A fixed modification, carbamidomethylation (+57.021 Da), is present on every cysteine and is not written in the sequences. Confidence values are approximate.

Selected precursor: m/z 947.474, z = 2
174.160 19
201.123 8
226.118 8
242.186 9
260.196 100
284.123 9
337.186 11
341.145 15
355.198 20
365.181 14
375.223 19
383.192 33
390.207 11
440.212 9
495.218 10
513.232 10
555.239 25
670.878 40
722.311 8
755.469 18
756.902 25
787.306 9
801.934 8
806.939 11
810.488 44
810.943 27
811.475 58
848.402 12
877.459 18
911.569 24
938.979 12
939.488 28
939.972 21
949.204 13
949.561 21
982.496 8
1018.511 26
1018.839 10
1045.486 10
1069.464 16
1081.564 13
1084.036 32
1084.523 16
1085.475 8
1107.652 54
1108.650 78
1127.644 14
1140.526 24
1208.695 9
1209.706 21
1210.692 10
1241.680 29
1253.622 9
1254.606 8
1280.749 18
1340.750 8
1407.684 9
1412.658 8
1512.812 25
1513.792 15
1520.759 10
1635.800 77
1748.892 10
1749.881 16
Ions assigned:
- y4, 390.207
- y8, 810.488
- y11, 1107.652
- y12, 1208.695
- b9, 787.306
- y17-17^2, 801.934
- precursor-17^2, 938.979
Putative IDs:
#1 GGCPGGEATPSLPPLLGGTR [60%]
Neutral mass: 1892.933 Da

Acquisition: Sample organism: Cricetulus griseus. Experimental condition: strain: CHO-K1 (monoclonal antibody producing); material: cells; medium: SFM-II; treatment: 37 °C (no shift). Digested with trypsin. Acquisition details: instrument Orbitrap Eclipse, fragmentation HCD.